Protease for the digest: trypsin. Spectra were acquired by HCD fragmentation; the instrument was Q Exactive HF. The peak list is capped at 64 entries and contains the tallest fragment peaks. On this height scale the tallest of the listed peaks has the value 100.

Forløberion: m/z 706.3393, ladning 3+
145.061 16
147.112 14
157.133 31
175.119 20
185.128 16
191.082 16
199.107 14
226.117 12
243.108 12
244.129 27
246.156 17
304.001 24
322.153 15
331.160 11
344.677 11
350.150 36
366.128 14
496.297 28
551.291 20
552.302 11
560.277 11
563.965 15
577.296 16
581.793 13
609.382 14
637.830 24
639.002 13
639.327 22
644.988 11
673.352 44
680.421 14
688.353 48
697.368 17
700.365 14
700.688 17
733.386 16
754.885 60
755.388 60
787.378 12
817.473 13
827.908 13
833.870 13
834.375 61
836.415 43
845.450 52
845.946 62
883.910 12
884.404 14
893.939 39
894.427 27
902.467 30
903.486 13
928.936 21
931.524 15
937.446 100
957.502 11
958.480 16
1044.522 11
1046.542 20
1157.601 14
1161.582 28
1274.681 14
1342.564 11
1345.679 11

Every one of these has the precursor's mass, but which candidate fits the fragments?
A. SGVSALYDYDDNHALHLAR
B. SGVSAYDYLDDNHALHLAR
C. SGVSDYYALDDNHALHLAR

C. Matched b and y fragment ions: 14 for A, 16 for B and 19 for C.

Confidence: very strong
Labelled peaks:
b2 145.06
AL-CO internal 157.13
y1 175.12
AL internal 185.13
b3-H2O 226.12
b3 244.13
y2 246.16
b4 331.16
SDY internal 366.13
y4 496.30
y5 609.38
y11++ 637.83
y12++ 673.35
y6 680.42
y13++ 754.89
y13++ M+1 755.39
y7 817.47
y14-NH3++ 827.91
y14++ 836.42
y15++ 893.94
y16-NH3++ 928.94
y8 931.52
y16++ 937.45
y9 1046.54
y10 1161.58
y12 1345.68